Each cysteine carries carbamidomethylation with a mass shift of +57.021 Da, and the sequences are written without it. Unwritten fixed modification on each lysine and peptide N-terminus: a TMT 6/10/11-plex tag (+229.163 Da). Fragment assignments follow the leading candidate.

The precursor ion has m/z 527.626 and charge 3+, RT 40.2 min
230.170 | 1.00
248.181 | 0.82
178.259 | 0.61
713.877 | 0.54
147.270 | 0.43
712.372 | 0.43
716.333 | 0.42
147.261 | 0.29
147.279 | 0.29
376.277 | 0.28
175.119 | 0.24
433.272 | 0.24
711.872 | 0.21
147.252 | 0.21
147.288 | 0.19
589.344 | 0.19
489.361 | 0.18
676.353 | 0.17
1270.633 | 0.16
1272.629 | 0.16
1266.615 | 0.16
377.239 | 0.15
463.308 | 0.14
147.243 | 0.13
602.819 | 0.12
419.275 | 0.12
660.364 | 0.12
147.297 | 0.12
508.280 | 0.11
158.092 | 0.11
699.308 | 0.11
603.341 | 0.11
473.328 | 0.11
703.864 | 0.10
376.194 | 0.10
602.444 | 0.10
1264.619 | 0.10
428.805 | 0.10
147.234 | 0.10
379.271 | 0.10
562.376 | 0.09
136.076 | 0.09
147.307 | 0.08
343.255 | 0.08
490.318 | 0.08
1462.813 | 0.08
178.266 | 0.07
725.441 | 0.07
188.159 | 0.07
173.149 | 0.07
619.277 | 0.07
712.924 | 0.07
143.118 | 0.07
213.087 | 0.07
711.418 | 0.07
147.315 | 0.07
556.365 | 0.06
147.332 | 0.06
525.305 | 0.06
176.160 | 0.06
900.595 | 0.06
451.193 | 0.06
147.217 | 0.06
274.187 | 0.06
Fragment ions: y1 = 175.12; y3 = 376.19; y6 = 619.28; y7 = 716.33; y9^2 = 602.82; b1 = 377.24; b2 = 508.28; b3^2 = 433.27; b7^2 = 603.34; b8^2 = 660.36; y1-17 = 158.09; y7-17 = 699.31; cleaved tag = 230.17
Peptide matches: {"FMKPGGENSR": "high"}
Share of listed intensity explained: 26%; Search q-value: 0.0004; Protein match: Sterol carrier protein 2 (Scp2, G3GW11); Species: Cricetulus griseus; Precursor neutral mass: 1579.856 Da

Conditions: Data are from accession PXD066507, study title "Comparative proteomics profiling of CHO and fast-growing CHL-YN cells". Organism of origin: Cricetulus griseus. Digestion enzyme: trypsin. Instrument used: Orbitrap Fusion Lumos. Fragmentation used: HCD.